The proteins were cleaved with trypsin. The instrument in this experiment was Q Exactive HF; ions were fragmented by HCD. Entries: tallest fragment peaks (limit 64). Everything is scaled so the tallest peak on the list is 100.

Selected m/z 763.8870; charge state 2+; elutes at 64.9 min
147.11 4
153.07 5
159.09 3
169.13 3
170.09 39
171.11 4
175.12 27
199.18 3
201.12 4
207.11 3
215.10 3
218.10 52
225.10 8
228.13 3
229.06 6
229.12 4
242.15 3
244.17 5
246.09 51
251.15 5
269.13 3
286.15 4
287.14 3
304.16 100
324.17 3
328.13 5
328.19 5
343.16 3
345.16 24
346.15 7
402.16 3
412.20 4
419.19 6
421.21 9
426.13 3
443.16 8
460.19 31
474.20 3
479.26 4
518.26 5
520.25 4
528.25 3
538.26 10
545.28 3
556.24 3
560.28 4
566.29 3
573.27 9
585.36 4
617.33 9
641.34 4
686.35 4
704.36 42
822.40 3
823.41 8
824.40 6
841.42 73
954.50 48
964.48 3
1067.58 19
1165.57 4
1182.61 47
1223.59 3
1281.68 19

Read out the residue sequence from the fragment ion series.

The precursor has m/z 763.8870 and charge 2+, which gives a neutral mass of 1525.759 Da.

y series read C-terminus first; origin at water plus a proton (19.018):
y1 175.12: +156.10 = R
y2 304.16: +129.04 = E
y3 419.19: +115.03 = D
y4 518.26: +99.07 = V
y5 617.33: +99.07 = V
y6 704.36: +87.03 = S
y7 841.42: +137.06 = H
y8 954.50: +113.08 = L/I
y9 1067.58: +113.08 = L/I
y10 1182.61: +115.03 = D
y11 1281.68: +99.07 = V
Remainder from the last y ion to MH+: 245.09 = a gap that fits M + N (order open)

b-ion series, N-terminus onward, starting at 1.007 (a proton):
b2 246.09: +245.08 = a gap that fits M + N (order open)
b3 345.16: +99.07 = V
b4 460.19: +115.03 = D
b5 573.27: +113.08 = L/I
b7 823.41: +250.14 = a gap that fits H + L/I (order open)

Together the steps give <245.08>VDLLHSVVDER, with each open stretch written as its mass. L = Leu or Ile.

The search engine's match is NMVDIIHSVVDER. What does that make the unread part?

Gap 245.08 -> NM (245.083)
The whole peptide comes to 1525.756 Da, against 1525.759 measured.

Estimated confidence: 0.99
Marked peaks: 304.16 = y2, 841.42 = y7, 218.10 = a2, 246.09 = b2, 954.50 = y8, 1182.61 = y10, 704.36 = y6, 460.19 = b4, 175.12 = y1, 345.16 = b3, 1281.68 = y11, 1067.58 = y9, 617.33 = y5, 573.27 = b5, 421.21 = y7++, 823.41 = b7, 225.10 = int HS, 443.16 = b4-NH3, 346.15 = int MVD, 229.06 = b2-NH3, 419.19 = y3, 251.15 = int IH, 328.19 = int VDI, 518.26 = y4, 328.13 = b3-NH3, 201.12 = int DI-CO, 641.34 = y11++, 1165.57 = y10-NH3, 286.15 = y2-H2O, 479.26 = int DIIH, 229.12 = int DI, 545.28 = a5, 287.14 = y2-NH3, 215.10 = int VD, 324.17 = int HSV, 402.16 = y3-NH3, 556.24 = b5-NH3